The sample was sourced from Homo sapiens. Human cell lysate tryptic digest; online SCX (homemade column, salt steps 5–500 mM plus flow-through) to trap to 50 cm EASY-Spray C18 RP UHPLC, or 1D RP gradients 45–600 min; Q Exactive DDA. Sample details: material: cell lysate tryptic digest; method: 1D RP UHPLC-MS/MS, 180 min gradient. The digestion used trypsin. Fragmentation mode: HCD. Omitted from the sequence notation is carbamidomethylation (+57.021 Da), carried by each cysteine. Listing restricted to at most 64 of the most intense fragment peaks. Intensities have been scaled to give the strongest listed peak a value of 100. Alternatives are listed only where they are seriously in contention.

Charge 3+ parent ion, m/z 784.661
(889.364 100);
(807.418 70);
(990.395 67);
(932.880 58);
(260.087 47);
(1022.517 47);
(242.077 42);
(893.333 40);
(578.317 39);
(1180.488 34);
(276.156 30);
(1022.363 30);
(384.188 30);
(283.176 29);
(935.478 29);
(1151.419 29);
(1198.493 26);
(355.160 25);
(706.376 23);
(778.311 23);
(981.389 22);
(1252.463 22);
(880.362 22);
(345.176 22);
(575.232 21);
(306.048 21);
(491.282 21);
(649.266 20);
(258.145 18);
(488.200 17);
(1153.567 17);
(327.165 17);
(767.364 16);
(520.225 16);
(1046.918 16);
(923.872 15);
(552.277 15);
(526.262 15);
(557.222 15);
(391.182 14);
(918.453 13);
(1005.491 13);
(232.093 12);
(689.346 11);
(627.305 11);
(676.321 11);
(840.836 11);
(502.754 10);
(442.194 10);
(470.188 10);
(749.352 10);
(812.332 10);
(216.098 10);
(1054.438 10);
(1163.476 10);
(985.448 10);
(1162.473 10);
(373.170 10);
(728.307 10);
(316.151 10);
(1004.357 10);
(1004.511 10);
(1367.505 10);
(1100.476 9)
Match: N(deam)GSLDSPGKQDTEEDEEEDEK - 99%
Modified residues: deamidation on N1; Cleavages seen: 16 of 20; Protein match: Nuclear migration protein nudC (NUDC, Q9Y266); Residues: 134-154; Organism: Homo sapiens; Measured neutral mass: 2350.961 Da
Annotated peaks:
232.093 a3
242.077 b3-H2O
258.145 y2-H2O
260.087 b3
276.156 y2
283.176 internal PGK
316.151 internal SLD
345.176 a4
355.160 b4-H2O
373.170 b4
391.182 y3
470.188 b5-H2O
488.200 b5
520.225 y4
526.262 internal PGKQD
557.222 b6-H2O
575.232 b6
627.305 internal PGKQDT
649.266 y5
778.311 y6
812.332 y13++
840.836 y14++
880.362 y15-H2O++
889.364 y15++
893.333 y7
923.872 y16-H2O++
932.880 y16++
981.389 b18++
985.448 b10
990.395 y17++
1004.357 y8-H2O
1022.363 y8
1046.918 y18++
1100.476 b11
1151.419 y9
1252.463 y10
1367.505 y11